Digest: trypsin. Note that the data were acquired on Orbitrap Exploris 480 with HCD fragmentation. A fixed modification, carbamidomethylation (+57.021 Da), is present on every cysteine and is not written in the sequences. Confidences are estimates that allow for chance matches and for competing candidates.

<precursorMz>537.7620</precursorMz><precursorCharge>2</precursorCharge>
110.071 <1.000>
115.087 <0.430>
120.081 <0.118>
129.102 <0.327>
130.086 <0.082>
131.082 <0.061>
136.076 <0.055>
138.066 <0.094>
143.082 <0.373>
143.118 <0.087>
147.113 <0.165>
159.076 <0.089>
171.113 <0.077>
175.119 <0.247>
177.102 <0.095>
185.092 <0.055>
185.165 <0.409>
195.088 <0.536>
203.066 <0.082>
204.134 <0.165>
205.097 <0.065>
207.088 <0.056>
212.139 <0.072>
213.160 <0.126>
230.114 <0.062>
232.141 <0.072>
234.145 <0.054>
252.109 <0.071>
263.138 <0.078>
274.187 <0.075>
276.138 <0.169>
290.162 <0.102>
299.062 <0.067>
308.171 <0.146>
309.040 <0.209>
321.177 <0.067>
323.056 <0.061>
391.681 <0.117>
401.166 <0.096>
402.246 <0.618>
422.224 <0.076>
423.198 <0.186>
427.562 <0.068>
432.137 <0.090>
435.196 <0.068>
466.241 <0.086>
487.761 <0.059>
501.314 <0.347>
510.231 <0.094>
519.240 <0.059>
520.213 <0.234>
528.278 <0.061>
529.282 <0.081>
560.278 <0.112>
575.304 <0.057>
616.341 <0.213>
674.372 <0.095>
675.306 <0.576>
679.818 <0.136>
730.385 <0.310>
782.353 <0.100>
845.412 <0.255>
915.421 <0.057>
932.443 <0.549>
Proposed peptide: AASDNDVGAVR
Estimated probability: 0.99
Modifications: none; Matched intensity: 33%; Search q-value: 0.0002; Protein match: Murein biosynthesis integral membrane protein MurJ (mviN, A0AB37XHB2); Species: Streptomyces albidoflavus
What each peak is: {"115.087": "a2", "143.082": "b2", "175.119": "y1", "230.114": "b3", "274.187": "y2", "402.246": "y4", "432.137": "int SDND", "501.314": "y5", "616.341": "y6", "730.385": "y7", "845.412": "y8", "915.421": "y9-NH3", "932.443": "y9"}